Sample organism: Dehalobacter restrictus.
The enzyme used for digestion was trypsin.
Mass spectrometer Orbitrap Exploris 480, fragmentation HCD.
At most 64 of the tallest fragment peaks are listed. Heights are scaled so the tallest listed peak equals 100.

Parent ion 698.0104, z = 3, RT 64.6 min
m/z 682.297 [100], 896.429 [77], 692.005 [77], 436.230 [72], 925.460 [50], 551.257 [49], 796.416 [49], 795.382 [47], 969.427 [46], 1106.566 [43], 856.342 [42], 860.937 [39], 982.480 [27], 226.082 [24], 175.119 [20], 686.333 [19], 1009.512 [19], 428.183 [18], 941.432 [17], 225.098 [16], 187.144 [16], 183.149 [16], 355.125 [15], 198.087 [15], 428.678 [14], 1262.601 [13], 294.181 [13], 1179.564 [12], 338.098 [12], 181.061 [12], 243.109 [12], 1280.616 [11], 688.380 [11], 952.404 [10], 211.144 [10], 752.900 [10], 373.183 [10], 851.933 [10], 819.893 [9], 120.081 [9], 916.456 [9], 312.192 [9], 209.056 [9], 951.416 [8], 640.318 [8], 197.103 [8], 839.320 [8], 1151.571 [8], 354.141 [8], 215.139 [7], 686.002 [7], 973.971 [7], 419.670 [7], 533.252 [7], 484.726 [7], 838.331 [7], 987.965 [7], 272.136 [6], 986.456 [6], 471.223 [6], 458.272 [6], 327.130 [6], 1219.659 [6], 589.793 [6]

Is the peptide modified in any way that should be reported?
Modifications to report: none.

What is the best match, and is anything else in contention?
  QNEESERIPLTIMDFNR (secure, 99%)

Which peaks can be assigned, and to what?
F immonium (120.081), y1 (175.119), int(IP-CO) (183.149), int(LT-CO) (187.144), int(IP) (211.144), int(LT) (215.139), b2-H2O (225.098), b2-NH3 (226.082), b2 (243.109), y2-NH3 (272.136), int(PLT-H2O) (294.181), int(PLT) (312.192), b3-H2O (354.141), b3-NH3 (355.125), int(SER) (373.183), b7-H2O++ (428.183), b7-NH3++ (428.678), y3 (436.230), b8-H2O++ (484.726), y4-H2O (533.252), y4 (551.257), b10-H2O++ (589.793), b11-H2O++ (640.318), y5 (682.297), y11++ (688.380), prec-H2O+++ (692.005), y12++ (752.900), y6 (795.382), y13++ (796.416), b14-H2O++ (819.893), y14-H2O++ (851.933), b7-NH3 (856.342), y14++ (860.937), y7 (896.429), y15-H2O++ (916.456), y15++ (925.460), b8-NH3 (969.427), y16-NH3++ (973.971), y16++ (982.480), b8 (986.456), y8 (1009.512), y9 (1106.566), b10-NH3 (1179.564), y10 (1219.659), b11-NH3 (1280.616)